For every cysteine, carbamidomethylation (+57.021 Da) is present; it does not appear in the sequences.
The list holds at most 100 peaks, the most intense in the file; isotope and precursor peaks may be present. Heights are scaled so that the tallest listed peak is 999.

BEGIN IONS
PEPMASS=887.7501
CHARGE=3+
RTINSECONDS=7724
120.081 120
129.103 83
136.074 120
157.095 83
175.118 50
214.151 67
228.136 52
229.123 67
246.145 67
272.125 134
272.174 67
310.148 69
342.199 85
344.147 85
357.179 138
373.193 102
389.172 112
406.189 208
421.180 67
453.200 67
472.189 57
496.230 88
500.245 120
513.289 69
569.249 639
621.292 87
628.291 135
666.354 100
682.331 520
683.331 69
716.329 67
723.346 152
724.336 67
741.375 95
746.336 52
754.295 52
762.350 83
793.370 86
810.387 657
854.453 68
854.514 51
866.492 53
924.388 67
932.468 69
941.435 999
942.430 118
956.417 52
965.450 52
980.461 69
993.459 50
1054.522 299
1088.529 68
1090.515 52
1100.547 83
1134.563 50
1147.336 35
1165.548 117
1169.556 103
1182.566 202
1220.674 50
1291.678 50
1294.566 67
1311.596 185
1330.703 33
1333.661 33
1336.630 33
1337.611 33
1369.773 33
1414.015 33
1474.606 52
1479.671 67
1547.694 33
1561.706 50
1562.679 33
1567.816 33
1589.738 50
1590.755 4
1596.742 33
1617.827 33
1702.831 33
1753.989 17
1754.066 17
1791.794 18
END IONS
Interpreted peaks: 175.118 [y1+ +R] | 406.189 [y3+ +CA] | 569.249 [y4+ +Y] | 682.331 [y5+ +L] | 810.387 [y6+ +Q] | 941.435 [y7+ +M] | 1054.522 [y8+ +L] | 1182.566 [y9+ +Q] | 1311.596 [y10+ +E] | 1561.706 [y12+ +SY] | 157.095 [b2+ +GV] | 272.125 [b3+ +D] | 500.245 [b5+ +LD] | 628.291 [b6+ +Q] | 741.375 [b7+ +L] | 854.453 [b8+ +L] | 1100.547 [b10+ +DM] | 1479.671 [b13+ +SYE] | 793.370 [y6-NH3+] | 924.388 [y7-NH3+] | 1165.548 [y9-NH3+] | 1294.566 [y10-NH3+] | 724.336 [b7-NH3+] | 1169.556 [b11-H2O+] | 1589.738 [b14-H2O+] | 1702.831 [b15-H2O+] | 129.103 [a2+] | 342.199 [internal LLD] | 344.147 [internal DLD] | 357.179 [internal LDQ] | 136.074 [imm. Y] | 683.331 [y5+ 13C] | 1590.755 [b14-H2O+ 13C]
Leading candidate: GVDLDQLLDMSYEQLMQLYCAR
Assignment confidence: 99%
Matched intensity: 66%; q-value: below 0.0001; Order not shown by the fragments: G1-V2, L4-D5, D9-M10, S11-Y12, C20-A21

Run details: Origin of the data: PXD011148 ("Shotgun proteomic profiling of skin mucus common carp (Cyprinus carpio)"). The specimen is from Cyprinus carpio. Conditions of this sample: material: skin mucus; treatment: Ichthyophthirius multifiliis exposure by cohabitation; time: 1 day post-exposure; group: exposed 1 day. Enzyme used for proteolysis: trypsin. Instrument: TripleTOF 5600.